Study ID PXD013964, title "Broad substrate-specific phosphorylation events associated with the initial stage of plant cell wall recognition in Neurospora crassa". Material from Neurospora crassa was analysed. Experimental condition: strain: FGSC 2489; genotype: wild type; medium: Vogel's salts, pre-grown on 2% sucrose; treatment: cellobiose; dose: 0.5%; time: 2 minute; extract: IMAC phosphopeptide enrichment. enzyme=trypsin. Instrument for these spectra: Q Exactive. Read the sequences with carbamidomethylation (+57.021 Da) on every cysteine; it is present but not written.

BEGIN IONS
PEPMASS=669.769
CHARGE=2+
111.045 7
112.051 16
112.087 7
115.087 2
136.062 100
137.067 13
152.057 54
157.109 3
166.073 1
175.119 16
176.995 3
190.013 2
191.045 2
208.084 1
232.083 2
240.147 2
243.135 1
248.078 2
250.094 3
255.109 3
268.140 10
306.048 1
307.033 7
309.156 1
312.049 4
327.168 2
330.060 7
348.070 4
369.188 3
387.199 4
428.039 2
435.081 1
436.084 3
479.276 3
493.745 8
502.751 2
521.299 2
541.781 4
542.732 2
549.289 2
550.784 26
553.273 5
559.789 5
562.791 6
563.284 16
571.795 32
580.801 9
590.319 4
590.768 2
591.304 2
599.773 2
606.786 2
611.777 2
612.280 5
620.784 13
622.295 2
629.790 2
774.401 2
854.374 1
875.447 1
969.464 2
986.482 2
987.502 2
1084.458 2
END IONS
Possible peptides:
1. [-17.0265]-QRPRS[+79.9663]PS[+79.9663]PDR (highly likely, 90%)
Modifications: cyclisation to pyroglutamate on the N-terminus, phosphorylation on S5 and phosphorylation on S7; Formula: C48H81N19O22P2; Matched intensity: 15%; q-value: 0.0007; Precursor neutral mass: 1337.523 Da
Labelled peaks: imm. R-17 (112.087), y1-18 (157.109), y1 (175.119), a2 (240.147), b2 (268.140), y3-18 (369.188), y3 (387.199), b4 (521.299), y5-98 (553.273), b5-98 (590.319), precursor-98^2 (620.784), b7-98 (854.374)